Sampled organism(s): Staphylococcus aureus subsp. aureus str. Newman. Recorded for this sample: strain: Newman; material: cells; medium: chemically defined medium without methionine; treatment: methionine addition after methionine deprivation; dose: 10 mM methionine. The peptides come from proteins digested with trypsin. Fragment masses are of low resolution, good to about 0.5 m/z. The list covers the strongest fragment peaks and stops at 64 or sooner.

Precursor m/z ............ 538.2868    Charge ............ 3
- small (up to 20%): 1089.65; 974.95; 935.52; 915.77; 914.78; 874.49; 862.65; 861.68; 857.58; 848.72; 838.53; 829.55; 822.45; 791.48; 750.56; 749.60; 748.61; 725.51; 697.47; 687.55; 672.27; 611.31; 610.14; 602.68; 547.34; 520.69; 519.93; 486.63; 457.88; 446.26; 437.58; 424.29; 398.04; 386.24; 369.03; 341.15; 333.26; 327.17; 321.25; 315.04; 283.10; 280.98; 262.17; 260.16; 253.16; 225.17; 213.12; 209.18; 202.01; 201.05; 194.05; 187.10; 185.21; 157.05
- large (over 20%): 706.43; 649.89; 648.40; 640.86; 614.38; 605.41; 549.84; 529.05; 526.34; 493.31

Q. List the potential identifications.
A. SNLAELGHIMTLASR, probability 99%

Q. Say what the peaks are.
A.
- y12++, 649.89
- y13++, 706.43
- y11++, 614.38
- b12++ or y12-H2O++, 640.86
- y9++, 493.31
- y10++, 549.84
- y11-H2O++, 605.41
- b2+, 202.01
- b6-NH3+, 611.31
- b3+ or y3-H2O+, 315.04
- b6-H2O+, 610.14
- y13-H2O++, 697.47
- y5+, 547.34
- b4-NH3+, 369.03
- y4+, 446.26
- y3+, 333.26
- b8+, 822.45
- b4+, 386.24
- y7+, 791.48
- y2+, 262.17
- b9+, 935.52